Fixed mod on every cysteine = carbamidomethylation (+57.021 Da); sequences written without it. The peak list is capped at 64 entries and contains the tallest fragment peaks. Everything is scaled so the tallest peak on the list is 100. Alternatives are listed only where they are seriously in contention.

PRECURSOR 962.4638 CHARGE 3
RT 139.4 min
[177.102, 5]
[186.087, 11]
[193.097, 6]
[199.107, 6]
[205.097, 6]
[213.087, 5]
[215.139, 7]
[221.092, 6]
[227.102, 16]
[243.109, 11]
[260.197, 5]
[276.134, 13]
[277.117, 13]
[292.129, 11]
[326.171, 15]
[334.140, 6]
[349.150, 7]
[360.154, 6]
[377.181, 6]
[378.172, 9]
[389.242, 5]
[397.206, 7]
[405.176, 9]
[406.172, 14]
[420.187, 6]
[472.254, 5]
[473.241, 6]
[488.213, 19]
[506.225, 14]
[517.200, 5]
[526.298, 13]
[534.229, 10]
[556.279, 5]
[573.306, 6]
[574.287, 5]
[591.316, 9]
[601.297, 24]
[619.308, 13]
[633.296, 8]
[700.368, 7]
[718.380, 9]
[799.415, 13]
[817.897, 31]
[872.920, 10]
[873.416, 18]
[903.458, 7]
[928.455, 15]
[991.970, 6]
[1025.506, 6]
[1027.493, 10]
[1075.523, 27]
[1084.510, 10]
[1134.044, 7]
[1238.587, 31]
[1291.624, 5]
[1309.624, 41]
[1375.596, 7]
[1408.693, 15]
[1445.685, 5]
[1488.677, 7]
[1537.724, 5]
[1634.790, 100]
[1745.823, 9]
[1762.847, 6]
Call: AGFETLVNAGYQPEVAYFECLHELK (confidence 99%)
Chemical formula: C132H193N31O40S
Theoretical neutral mass: 2884.3742 Da
Precursor mass error: -1.6 ppm
Matched intensity: 88%
Source protein: Ketol-acid reductoisomerase (NADP(+)) (ilvC, O67289)
Residues: 209-233
Organism: Aquifex aeolicus
Order not fixed by the main ion series: A1-F3, G10-Y11, C20-L21, L24-K25
Assignments:
int GF-CO: 177.102
int NA: 186.087
int GY-CO: 193.097
int PE-CO: 199.107
int GF: 205.097
int TL: 215.139
int GY: 221.092
int PE: 227.102
int NAG: 243.109
y2: 260.197
b3: 276.134
int FE: 277.117
int YQ: 292.129
int PEV: 326.171
int GFE: 334.140
int GYQ: 349.150
a4: 377.181
y3: 389.242
int PEVA: 397.206
b4: 405.176
int NAGY: 406.172
int AGYQ: 420.187
b5-H2O: 488.213
b5: 506.225
y4: 526.298
a6: 591.316
b6-H2O: 601.297
b6: 619.308
b7-H2O: 700.368
b7: 718.380
y6: 799.415
y13++: 817.897
y14-H2O++: 872.920
y14-NH3++: 873.416
b9: 903.458
y7: 928.455
y16++: 991.970
y17++: 1027.493
y8: 1075.523
y18++: 1084.510
y19++: 1134.044
y9: 1238.587
y10-H2O: 1291.624
y10: 1309.624
y11: 1408.693
y12: 1537.724
y13: 1634.790
y14-NH3: 1745.823
y14: 1762.847

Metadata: Species sampled: Aquifex aeolicus. The protein sample was treated with trypsin for digestion. Acquired on Q Exactive with HCD.